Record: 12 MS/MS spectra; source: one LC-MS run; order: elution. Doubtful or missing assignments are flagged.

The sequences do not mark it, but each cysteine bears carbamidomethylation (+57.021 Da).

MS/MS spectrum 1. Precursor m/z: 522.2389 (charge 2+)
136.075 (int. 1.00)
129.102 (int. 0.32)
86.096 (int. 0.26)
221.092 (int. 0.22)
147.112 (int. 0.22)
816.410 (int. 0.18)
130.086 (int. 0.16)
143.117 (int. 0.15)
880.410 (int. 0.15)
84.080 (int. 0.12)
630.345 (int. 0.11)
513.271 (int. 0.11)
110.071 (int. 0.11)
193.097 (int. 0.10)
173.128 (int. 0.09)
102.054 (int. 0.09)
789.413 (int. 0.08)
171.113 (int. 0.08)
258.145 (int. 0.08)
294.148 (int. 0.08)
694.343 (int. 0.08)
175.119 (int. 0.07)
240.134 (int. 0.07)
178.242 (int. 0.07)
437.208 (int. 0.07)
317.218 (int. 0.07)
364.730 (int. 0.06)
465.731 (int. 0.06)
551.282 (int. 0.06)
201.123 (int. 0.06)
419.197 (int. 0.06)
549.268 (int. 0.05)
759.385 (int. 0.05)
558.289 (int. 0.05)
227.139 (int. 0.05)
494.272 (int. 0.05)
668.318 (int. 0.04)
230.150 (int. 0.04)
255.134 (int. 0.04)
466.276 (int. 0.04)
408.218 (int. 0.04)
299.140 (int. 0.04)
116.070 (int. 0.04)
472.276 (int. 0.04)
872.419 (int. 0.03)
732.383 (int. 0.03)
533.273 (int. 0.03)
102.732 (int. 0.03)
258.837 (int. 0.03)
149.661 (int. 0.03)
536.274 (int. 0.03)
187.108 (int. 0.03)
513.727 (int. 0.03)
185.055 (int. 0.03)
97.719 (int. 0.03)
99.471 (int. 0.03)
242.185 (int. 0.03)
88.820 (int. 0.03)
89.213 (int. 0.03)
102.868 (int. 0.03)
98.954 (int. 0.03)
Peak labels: 147.112 y1+ +K, 294.148 y2+ +M(ox), 437.208 y3+ +E(me), 536.274 y4+ +V, 694.343 y6+ +GT, 880.410 y8+ +GE, 221.092 b2+ +YG, 129.102 y1-H2O+, 130.086 y1-NH3+, 230.150 y2-CH4SO+, 419.197 y3-H2O+, 472.276 y4-CH4SO+, 630.345 y6-CH4SO+, 759.385 y7-CH4SO+, 816.410 y8-CH4SO+, 193.097 a2+, 513.727 p-NH3++, 240.134 internal-GTV-H2O, 258.145 internal-GTV, 84.080 immonium K-NH3, 102.054 immonium E, 136.075 immonium Y
Top hit: YGEGTVE(me)M(ox)K
ID confidence: 0.90

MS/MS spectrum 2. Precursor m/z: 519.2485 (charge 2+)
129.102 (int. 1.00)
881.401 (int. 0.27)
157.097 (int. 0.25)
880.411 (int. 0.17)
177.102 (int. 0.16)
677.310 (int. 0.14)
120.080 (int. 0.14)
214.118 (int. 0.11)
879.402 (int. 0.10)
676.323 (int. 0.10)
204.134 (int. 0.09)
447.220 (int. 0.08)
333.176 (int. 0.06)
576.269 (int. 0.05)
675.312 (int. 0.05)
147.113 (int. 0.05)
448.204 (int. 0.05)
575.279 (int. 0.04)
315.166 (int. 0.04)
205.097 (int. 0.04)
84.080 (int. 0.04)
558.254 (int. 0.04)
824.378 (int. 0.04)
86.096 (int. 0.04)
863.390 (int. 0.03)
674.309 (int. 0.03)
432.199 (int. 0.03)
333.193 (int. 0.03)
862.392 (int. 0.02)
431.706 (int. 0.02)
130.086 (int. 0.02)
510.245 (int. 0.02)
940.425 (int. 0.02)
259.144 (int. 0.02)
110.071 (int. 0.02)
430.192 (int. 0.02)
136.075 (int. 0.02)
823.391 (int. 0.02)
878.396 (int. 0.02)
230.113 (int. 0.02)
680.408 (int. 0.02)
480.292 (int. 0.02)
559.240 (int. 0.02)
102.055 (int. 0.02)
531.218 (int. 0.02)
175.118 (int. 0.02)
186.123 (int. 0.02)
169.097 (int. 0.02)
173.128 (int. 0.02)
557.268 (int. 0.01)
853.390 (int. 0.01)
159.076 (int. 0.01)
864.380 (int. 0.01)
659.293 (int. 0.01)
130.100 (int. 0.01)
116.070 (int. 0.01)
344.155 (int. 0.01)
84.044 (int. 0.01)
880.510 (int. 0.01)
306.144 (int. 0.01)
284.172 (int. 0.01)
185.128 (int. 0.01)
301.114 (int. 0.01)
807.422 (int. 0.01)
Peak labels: 147.113 y1+ +K, 204.134 y2+ +G, 333.176 y3+ +E, 448.204 y4+ +N(deam), 677.310 y6+ +TQ, 824.378 y7+ +F, 881.401 y8+ +G, 157.097 b2+ +GV, 214.118 b3+ +G, 130.086 y1-NH3+, 315.166 y3-H2O+, 430.192 y4-H2O+, 558.254 y5-H2O+, 559.240 y5-NH3+, 659.293 y6-H2O+, 863.390 y8-H2O+, 864.380 y8-NH3+, 432.199 y8-H2O++, 129.102 a2+, 186.123 a3+, 510.245 p-H2O++, 177.102 internal-GF-CO, 205.097 internal-GF, 230.113 internal-TQ, 306.144 internal-GFT, 84.044 immonium E-H2O, 84.080 immonium K-NH3, 102.055 immonium E, 120.080 immonium F
Top hit: GVGFTQN(deam)EGK
ID confidence: 0.60
Not ruled out: GVGFTQ(deam)NEGK 0.30
Localization is not certain.

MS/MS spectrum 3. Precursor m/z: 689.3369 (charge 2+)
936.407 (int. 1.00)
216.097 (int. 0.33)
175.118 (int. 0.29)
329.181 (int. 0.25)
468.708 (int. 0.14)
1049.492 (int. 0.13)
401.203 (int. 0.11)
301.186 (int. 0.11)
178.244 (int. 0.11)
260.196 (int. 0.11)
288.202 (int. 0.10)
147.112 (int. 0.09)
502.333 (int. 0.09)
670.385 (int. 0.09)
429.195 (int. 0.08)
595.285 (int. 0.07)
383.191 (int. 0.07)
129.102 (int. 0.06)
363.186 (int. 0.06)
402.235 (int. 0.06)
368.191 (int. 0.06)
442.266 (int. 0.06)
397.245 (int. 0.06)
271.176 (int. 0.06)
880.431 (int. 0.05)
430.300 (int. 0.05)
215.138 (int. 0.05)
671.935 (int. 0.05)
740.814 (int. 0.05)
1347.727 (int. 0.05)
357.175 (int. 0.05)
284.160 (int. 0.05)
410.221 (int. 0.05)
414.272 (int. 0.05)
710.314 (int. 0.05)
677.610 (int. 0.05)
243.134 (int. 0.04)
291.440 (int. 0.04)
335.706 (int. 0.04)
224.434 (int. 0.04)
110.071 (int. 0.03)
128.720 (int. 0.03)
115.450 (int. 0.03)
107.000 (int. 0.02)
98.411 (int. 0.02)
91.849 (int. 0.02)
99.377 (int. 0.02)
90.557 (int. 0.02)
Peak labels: 175.118 y1+ +R, 595.285 y4+ +KM(diox)E, 710.314 y5+ +D, 936.407 y7+ +PE, 468.708 y7++, 1049.492 y8+ +L, 216.097 b3+ +SGA, 329.181 b4+ +L, 442.266 b5+ +L, 301.186 a4+, 414.272 a5+
Top hit: SGALLPEDKM(diox)ER
ID confidence: 0.85

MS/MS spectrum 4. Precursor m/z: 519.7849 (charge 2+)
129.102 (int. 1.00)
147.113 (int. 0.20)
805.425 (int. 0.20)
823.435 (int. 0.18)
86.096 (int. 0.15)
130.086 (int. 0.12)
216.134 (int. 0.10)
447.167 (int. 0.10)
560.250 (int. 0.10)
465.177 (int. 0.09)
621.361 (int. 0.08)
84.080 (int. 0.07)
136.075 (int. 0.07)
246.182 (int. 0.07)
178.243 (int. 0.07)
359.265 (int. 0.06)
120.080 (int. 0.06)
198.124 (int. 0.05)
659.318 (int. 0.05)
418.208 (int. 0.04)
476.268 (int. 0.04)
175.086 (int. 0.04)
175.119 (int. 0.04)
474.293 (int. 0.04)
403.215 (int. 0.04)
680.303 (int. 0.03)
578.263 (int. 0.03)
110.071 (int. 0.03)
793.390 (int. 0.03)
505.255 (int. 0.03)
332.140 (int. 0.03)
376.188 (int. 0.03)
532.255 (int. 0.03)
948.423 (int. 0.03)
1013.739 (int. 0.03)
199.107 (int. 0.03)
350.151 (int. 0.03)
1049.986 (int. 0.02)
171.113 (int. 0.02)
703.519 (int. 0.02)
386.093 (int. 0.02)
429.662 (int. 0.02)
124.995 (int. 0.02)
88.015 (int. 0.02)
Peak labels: 147.113 y1+ +K, 246.182 y2+ +V, 359.265 y3+ +I, 474.293 y4+ +D, 621.361 y5+ +F, 823.435 y6+ +W(ox), 476.268 y7++ +K, 216.134 b2+ +SK, 418.208 b3+ +W(ox), 680.303 b5+ +FD, 793.390 b6+ +I, 129.102 y1-H2O+, 130.086 y1-NH3+, 805.425 y6-H2O+, 403.215 y6-H2O++, 198.124 b2-H2O+, 199.107 b2-NH3+, 332.140 b5-NH3++, 350.151 internal-W(ox)F, 376.188 internal-FDI, 465.177 internal-W(ox)FD, 578.263 internal-W(ox)FDI, 84.080 immonium K-NH3, 86.096 immonium L/I, 120.080 immonium F
Top hit: SKW(ox)FDIVK
ID confidence: 0.90

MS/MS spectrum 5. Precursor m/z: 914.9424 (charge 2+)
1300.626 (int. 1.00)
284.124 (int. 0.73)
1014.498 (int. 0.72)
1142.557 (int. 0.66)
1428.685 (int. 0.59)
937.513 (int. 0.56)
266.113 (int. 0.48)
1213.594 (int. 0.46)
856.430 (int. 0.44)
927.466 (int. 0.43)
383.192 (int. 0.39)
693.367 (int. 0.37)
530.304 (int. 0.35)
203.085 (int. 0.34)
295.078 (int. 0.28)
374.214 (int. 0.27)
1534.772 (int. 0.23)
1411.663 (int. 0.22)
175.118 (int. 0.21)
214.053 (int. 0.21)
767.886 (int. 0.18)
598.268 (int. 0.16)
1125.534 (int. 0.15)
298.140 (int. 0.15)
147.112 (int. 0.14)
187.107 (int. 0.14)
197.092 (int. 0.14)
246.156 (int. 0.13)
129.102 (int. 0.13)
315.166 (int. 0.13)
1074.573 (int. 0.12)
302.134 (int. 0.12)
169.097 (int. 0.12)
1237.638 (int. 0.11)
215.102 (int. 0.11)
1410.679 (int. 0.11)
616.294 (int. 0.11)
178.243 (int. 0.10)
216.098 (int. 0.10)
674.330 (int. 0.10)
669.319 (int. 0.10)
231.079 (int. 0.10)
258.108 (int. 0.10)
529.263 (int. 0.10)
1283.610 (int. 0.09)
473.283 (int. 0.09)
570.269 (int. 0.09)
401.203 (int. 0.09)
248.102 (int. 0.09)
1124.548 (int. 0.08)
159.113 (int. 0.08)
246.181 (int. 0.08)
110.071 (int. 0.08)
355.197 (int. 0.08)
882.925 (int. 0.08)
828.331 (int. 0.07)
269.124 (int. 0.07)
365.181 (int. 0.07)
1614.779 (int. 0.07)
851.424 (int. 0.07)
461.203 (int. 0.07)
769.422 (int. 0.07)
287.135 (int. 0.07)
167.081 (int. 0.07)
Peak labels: 175.118 y1+ +R, 246.156 y2+ +A, 374.214 y3+ +Q, 473.283 y4+ +V, 530.304 y5+ +G, 693.367 y6+ +Y, 856.430 y7+ +Y, 927.466 y8+ +A, 1014.498 y9+ +S, 1142.557 y10+ +Q, 1213.594 y11+ +A, 1300.626 y12+ +S, 1428.685 y13+ +Q, 1614.779 y15+ +SV, 215.102 b2+ +(ac)-AT, 302.134 b3+ +S, 401.203 b4+ +V, 529.263 b5+ +Q, 616.294 b6+ +S, 1124.548 y10-H2O+, 1125.534 y10-NH3+, 1283.610 y12-NH3+, 1410.679 y13-H2O+, 1411.663 y13-NH3+, 197.092 b2-H2O+, 284.124 b3-H2O+, 383.192 b4-H2O+, 669.319 b7-H2O+, 187.107 a2+, 216.098 internal-QS, 269.124 internal-QSA-H2O, 287.135 internal-QSA, 315.166 internal-SVQ
Top hit: (ac)-ATSVQSAQSAYYGVQAR
ID confidence: 0.85

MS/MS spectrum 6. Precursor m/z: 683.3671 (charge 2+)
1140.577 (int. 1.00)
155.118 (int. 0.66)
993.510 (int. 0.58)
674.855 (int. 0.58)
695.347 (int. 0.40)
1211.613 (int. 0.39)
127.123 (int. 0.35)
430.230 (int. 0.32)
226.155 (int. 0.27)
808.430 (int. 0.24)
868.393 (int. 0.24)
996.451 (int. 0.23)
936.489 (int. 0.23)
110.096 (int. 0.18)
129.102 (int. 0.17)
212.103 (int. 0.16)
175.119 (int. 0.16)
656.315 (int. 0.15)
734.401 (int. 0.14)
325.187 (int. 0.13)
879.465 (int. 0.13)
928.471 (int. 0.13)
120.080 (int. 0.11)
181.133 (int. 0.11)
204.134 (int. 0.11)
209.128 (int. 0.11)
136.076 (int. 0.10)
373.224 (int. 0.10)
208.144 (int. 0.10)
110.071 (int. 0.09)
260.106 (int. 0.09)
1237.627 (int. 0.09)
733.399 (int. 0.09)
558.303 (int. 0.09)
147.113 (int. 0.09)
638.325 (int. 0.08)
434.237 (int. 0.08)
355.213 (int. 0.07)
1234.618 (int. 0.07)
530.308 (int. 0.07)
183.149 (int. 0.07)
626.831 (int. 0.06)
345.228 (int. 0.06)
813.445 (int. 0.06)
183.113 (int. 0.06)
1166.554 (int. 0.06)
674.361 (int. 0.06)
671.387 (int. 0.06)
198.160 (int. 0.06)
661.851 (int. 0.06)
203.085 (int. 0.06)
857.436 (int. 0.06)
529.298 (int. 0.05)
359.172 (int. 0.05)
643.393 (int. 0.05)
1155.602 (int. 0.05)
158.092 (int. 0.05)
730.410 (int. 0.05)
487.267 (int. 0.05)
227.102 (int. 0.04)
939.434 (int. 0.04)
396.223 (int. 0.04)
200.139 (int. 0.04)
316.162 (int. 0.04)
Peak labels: 147.113 y1+ +K, 204.134 y2+ +G, 430.230 y4+ +PE, 529.298 y5+ +V, 857.436 y8+ +NVD, 928.471 y9+ +A, 1155.602 y11+ +NI, 626.831 y12++ +P, 325.187 b3+ +IPN, 129.102 y1-H2O+, 183.149 a2+, 674.361 p-H2O++, 674.855 p-NH3++
Top hit: IPNIANVDVPEGK
ID confidence: 0.90

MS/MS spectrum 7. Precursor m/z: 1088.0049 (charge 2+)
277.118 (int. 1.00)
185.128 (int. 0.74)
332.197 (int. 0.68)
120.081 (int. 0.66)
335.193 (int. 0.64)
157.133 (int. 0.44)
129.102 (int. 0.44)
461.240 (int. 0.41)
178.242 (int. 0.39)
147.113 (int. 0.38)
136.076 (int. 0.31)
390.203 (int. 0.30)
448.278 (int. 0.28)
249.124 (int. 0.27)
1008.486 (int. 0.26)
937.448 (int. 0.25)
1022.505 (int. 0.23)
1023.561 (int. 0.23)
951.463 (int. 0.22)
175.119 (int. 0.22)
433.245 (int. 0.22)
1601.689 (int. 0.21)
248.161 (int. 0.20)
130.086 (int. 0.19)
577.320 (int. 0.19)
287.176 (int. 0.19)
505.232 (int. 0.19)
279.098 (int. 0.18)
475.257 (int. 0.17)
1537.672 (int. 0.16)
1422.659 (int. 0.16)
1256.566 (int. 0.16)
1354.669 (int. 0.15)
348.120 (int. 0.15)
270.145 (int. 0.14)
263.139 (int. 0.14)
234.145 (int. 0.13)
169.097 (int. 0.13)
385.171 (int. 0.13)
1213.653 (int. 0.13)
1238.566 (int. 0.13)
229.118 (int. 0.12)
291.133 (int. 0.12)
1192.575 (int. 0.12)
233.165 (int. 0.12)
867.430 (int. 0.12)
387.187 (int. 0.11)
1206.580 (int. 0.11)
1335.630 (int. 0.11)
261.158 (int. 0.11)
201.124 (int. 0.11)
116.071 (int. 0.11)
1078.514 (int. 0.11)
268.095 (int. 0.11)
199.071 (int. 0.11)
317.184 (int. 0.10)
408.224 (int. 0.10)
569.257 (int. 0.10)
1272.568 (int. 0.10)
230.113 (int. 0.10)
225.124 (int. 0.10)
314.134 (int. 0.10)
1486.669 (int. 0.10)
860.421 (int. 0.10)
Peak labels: 147.113 y1+ +K, 248.161 y2+ +T, 335.193 y3+ +S, 448.278 y4+ +I, 577.320 y5+ +E, 937.448 y9+, 1008.486 y10+ +A, 1256.566 y12+ +TM(ox), 1486.669 y14+ +SE(me), 1601.689 y15+ +D, 185.128 b2+ +AI, 332.197 b3+ +F, 461.240 b4+ +E, 1238.566 b11+, 129.102 y1-H2O+, 130.086 y1-NH3+, 317.184 y3-H2O+, 569.257 y11-H2O++, 1192.575 y12-CH4SO+, 1335.630 y13-CH4SO+, 1422.659 y14-CH4SO+, 157.133 a2+, 433.245 a4+, 201.124 internal-IS, 229.118 internal-ID, 233.165 internal-IF-CO, 249.124 internal-FE-CO, 261.158 internal-IF, 277.118 internal-FE, 390.203 internal-IFE, 505.232 internal-FEID, 120.081 immonium F
Top hit: AIFEIDSE(me)TM(ox)AGSSEEISTK
ID confidence: 0.85

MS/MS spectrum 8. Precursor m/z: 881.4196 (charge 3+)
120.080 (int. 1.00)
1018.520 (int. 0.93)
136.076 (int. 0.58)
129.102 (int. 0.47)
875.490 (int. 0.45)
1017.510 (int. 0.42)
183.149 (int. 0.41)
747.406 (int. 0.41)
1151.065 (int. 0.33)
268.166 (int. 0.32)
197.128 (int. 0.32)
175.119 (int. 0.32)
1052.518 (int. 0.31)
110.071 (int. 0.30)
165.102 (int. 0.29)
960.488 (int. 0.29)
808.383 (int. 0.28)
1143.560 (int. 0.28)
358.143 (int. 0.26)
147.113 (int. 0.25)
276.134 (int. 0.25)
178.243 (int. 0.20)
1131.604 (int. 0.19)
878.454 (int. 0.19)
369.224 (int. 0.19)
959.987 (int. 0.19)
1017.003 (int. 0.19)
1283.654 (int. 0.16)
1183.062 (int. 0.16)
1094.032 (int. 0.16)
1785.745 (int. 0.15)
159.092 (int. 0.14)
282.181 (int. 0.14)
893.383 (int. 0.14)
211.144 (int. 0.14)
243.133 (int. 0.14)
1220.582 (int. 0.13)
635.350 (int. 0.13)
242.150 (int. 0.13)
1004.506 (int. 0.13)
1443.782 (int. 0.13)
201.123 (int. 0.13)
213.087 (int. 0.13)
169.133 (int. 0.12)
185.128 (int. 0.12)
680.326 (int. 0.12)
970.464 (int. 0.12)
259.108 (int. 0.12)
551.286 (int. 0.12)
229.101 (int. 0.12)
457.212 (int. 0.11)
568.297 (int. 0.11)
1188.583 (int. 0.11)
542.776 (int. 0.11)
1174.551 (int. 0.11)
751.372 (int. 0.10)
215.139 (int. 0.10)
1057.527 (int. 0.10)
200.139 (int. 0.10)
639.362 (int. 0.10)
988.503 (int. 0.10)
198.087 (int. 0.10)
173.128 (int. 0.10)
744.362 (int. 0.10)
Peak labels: 175.119 y1+ +R, 639.362 y5+, 875.490 y7+ +HV, 747.406 y12++, 878.454 y14++ +FD, 959.987 y15++ +Y, 1017.003 y16++ +N, 1052.518 y17++ +A, 1183.062 y19++ +NM(ox), 276.134 b2+ +FQ, 1151.065 y19-CH4SO++, 1174.551 y19-NH3++, 259.108 b2-NH3+, 110.071 immonium H, 120.080 immonium F, 136.076 immonium Y, 960.488 y15++ isotope, 1017.510 y16++ isotope
Top hit: FQNM(ox)ANYFDAYRIDHVLGFFR isolated at M+2
ID confidence: 0.90

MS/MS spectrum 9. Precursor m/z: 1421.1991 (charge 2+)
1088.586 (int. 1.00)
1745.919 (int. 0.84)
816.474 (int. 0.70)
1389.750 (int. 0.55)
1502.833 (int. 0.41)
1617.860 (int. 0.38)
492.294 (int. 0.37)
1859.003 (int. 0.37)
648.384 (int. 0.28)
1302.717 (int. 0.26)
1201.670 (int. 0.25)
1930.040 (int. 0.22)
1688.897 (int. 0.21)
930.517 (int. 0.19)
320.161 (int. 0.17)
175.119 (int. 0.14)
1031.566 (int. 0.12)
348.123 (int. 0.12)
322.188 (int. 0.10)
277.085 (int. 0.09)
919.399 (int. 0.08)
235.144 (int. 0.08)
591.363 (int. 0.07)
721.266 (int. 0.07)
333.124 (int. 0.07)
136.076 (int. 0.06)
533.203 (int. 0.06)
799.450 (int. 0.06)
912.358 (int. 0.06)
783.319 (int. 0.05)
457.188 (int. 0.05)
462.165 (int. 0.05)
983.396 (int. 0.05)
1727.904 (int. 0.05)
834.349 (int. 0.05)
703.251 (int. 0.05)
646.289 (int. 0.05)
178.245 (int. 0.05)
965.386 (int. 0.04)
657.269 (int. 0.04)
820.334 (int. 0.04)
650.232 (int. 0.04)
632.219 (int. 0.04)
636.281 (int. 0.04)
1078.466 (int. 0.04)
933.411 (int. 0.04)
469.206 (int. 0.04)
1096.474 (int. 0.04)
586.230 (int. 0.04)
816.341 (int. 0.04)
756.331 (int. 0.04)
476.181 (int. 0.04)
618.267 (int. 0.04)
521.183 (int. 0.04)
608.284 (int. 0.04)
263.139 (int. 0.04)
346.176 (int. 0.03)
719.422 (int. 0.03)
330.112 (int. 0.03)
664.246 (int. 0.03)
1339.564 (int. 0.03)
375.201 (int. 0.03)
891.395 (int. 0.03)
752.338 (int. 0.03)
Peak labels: -
Top hit: no peptide assigned

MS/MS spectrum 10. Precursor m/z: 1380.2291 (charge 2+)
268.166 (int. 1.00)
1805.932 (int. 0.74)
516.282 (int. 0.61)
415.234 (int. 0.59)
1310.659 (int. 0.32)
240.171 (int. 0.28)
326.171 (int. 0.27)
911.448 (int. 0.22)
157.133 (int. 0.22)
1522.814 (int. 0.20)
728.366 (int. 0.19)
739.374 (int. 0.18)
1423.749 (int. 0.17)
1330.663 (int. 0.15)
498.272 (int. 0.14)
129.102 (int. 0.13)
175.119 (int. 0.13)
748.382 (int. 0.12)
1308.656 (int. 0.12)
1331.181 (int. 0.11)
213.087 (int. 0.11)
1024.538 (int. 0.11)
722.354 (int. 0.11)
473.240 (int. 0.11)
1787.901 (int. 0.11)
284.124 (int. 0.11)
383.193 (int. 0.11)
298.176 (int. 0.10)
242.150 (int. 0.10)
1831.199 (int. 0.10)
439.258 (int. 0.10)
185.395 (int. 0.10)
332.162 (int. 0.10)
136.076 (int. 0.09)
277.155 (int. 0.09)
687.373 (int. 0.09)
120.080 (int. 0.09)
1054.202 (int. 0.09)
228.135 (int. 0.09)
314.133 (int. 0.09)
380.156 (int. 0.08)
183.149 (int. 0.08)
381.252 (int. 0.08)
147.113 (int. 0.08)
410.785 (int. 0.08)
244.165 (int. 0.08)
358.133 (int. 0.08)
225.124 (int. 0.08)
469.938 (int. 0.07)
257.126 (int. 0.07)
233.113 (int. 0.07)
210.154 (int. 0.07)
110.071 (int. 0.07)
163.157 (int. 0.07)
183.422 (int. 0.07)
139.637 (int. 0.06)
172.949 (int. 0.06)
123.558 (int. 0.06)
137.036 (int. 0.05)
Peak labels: 147.113 y1+ +K, 748.382 y6+, 911.448 y7+ +Y, 1024.538 y8+ +I, 1310.659 y11+ +GTQ, 1423.749 y12+ +I, 1522.814 y13+ +V, 1805.932 y16+ +PAD, 268.166 b2+ +(+26)-IQ, 415.234 b3+ +F, 516.282 b4+ +T, 728.366 b6+ +PD, 129.102 y1-H2O+, 498.272 b4-H2O+, 240.171 a2+, 213.087 internal-PD, 242.150 internal-QI, 277.155 internal-IY, 284.124 internal-PAD, 314.133 internal-TPD, 326.171 internal-PDL, 383.193 internal-PADV, 439.258 internal-PDLL, 473.240 internal-SQKE, 120.080 immonium F, 136.076 immonium Y
Top hit: (+26)-IQFTPDLLPADVIGTQIYSQKEEK
ID confidence: 0.90

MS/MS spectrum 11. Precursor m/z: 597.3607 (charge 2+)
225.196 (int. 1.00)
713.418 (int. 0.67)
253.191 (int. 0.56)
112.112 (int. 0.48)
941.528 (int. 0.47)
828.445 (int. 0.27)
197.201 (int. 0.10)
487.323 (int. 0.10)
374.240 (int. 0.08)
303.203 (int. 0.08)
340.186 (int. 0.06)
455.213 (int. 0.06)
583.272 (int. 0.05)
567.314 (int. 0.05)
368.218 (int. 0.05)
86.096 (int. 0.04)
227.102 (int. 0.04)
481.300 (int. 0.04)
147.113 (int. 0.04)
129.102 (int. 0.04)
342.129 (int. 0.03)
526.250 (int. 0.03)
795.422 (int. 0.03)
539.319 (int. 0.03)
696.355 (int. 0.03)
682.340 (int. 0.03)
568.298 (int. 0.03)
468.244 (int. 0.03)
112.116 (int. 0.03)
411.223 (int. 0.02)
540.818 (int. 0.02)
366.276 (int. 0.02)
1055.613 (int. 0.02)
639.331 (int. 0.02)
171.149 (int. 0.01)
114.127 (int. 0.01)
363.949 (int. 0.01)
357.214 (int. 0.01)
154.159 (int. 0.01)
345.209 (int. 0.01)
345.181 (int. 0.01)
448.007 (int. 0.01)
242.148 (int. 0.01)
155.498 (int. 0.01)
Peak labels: 147.113 y1+ +K, 303.203 y3+ +GV, 374.240 y4+ +A, 487.323 y5+ +L, 713.418 y7+ +PE, 357.214 y7++, 828.445 y8+ +D, 941.528 y9+ +I, 253.191 b2+ +(+26)-IL, 366.276 b3+ +I, 481.300 b4+ +D, 129.102 y1-H2O+, 112.112 a1+, 225.196 a2+, 227.102 internal-PE, 242.148 internal-LAG, 340.186 internal-PEL, 342.129 internal-DPE, 411.223 internal-PELA, 455.213 internal-IDPE, 468.244 internal-PELAG, 567.314 internal-PELAGV, 86.096 immonium L/I
Top hit: (+26)-ILIDPELAGVK
ID confidence: 0.70

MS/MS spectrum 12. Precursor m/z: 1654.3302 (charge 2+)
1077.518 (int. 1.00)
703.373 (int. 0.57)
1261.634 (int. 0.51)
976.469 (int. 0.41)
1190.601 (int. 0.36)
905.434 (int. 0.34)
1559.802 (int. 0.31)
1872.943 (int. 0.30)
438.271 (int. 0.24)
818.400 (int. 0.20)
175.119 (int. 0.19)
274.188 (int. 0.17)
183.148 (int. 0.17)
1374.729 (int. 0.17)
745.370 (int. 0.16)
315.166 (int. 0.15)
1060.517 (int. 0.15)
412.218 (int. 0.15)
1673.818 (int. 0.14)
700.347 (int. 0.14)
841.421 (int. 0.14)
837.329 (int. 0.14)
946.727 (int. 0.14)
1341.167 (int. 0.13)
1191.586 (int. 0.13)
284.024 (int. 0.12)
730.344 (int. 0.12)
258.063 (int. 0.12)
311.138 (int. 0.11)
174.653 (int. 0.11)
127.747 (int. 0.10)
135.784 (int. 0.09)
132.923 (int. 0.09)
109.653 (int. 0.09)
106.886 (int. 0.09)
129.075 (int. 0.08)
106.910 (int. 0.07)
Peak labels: 175.119 y1+ +R, 274.188 y2+ +V, 703.373 y6+, 818.400 y7+ +D, 905.434 y8+ +S, 976.469 y9+ +A, 1077.518 y10+ +T, 1190.601 y11+ +I, 1261.634 y12+ +A, 1374.729 y13+ +L, 1559.802 y15+ +GQ, 1872.943 y18+ +AQN, 315.166 b3+ +NSL, 412.218 b4+ +P, 438.271 internal-PILN, 745.370 internal-PILNCF
Top hit: NSLPILNCFIFDAQNGQLAITASDSENVVR isolated at M+1
ID confidence: 0.90
Not ruled out: NSLPILN(deam)CFIFDAQNGQLAITASDSENVVR 0.10
Deamidation and a 13C precursor both add about 1 Da.

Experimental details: Sample origin: Prevotella intermedia ATCC 25611 = DSM 20706. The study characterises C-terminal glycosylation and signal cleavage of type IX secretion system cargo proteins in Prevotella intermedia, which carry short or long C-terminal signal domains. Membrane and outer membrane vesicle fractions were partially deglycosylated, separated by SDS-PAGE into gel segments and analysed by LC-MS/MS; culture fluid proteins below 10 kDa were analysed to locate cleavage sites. Sample details: strain: ATCC 25611; medium: brain-heart infusion and tryptic soy broth with hemin, vitamin K and cysteine; time: 24 h growth. Digestion protease: trypsin. The instrument in this experiment was Orbitrap Fusion Lumos.